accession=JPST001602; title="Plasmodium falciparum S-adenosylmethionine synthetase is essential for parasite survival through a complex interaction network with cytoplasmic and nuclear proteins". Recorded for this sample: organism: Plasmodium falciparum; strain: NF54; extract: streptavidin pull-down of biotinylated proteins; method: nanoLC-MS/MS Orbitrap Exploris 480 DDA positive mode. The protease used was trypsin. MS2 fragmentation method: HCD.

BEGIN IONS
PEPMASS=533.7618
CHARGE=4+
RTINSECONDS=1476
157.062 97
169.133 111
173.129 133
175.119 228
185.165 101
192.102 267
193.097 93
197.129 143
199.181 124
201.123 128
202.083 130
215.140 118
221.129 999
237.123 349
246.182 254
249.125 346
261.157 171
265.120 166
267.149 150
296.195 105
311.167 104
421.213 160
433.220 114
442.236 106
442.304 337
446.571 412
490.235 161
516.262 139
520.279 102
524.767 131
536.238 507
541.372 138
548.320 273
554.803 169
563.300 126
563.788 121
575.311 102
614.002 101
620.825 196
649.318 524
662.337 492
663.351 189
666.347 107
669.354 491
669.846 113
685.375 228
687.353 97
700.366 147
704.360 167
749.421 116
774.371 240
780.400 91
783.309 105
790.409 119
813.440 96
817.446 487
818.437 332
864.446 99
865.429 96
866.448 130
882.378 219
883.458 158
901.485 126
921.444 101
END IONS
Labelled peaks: 246.182: y2 +VK; 173.129: y3(2+) +V; 442.304: y4 +P; 541.372: y5 +V; 901.485: y8 +NMD; 563.300: y10(2+) +SH; 662.337: y12(2+) +PT; 421.213: b3 +KYE; 536.238: b4 +D; 649.318: b5 +I; 442.236: y8-H2O(2+); 296.195: int(VPV)
Ranking:
* KYEDIC[Carbamidomethyl]PTSHNMDVPVVK, 99%
Mods: carbamidomethylation on C6
Calculated mass: 2131.0078 Da
Intensity explained: 24%
Bonds covered: 10 of 17
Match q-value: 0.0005